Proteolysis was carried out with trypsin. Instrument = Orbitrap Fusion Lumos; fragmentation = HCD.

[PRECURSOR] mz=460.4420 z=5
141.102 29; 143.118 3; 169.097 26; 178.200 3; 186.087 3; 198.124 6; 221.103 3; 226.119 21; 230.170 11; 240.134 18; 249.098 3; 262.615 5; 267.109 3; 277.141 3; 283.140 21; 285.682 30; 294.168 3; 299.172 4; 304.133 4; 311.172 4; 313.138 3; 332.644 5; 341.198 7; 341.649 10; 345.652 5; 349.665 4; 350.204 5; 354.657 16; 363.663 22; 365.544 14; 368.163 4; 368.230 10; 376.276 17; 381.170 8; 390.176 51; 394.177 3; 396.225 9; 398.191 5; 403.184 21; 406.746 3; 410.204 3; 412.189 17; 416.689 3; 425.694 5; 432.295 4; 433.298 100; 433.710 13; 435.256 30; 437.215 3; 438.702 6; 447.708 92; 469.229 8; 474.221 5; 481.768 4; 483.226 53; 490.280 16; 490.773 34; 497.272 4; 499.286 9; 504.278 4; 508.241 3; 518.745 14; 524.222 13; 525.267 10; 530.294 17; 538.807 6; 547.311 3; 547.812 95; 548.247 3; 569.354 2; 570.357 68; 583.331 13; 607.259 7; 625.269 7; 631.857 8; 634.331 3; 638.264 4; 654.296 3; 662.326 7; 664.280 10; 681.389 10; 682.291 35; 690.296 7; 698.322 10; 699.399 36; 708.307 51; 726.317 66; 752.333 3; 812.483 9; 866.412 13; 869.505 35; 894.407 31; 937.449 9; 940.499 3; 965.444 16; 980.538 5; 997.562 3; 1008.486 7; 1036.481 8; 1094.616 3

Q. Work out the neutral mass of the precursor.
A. Neutral mass: 2297.174 Da; formula: (m/z − 1.00728) × 5.

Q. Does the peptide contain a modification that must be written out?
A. Yes, it bears a TMT 6/10/11-plex tag on K20.

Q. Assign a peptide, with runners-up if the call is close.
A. HRDDTTPAAAPAPQGLEHGK[TMT6plex] (prob. 99%)

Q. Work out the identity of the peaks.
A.
  376.276 y1
  433.298 y2
  570.357 y3
  285.682 y3^2
  699.399 y4
  350.204 y4^2
  812.483 y5
  406.746 y5^2
  869.505 y6
  435.256 y6^2
  997.562 y7
  499.286 y7^2
  1094.616 y8
  547.812 y8^2
  365.544 y8^3
  583.331 y9^2
  631.857 y10^2
  294.168 b2
  524.222 b4
  262.615 b4^2
  625.269 b5
  313.138 b5^2
  726.317 b6
  363.663 b6^2
  412.189 b7^2
  894.407 b8
  447.708 b8^2
  965.444 b9
  483.226 b9^2
  1036.481 b10
  518.745 b10^2
  681.389 y4-H2O
  341.198 y4-H2O^2
  980.538 y7-NH3
  490.280 y7-H2O^2
  490.773 y7-NH3^2
  538.807 y8-H2O^2
  277.141 b2-NH3
  607.259 b5-H2O
  304.133 b5-H2O^2
  708.307 b6-H2O
  354.657 b6-H2O^2
  403.184 b7-H2O^2
  438.702 b8-H2O^2
  474.221 b9-H2O^2
  698.322 a6
  866.412 a8
  937.449 a9
  1008.486 a10
  141.102 internal PA-CO
  169.097 internal PA
  186.087 internal QG
  198.124 internal PQ-CO
  226.119 internal PQ
  240.134 internal PAA
  249.098 internal EH-H2O
  267.109 internal EH
  283.140 internal PQG
  299.172 internal QGL
  311.172 internal PAAA
  396.225 internal PQGL
  437.215 internal GLEH
  525.267 internal PQGLE
  662.326 internal PQGLEH
  230.170 cleaved tag